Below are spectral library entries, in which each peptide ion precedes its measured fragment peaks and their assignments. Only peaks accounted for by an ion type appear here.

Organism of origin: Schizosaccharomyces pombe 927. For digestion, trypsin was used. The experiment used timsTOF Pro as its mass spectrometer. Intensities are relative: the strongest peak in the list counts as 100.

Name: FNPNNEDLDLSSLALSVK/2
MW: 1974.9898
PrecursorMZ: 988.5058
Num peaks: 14
517.335 7 y5
570.218 6 PNNED internal
716.291 7 b6
717.451 3 y7
804.481 11 y8
831.328 4 b7
914.977 4 y17(2+)
917.566 5 y9
944.416 3 b8
1032.608 4 y10
1059.447 3 b9
1145.674 3 y11
1617.828 4 y15
1714.894 100 y16
Confidence in the match: 99%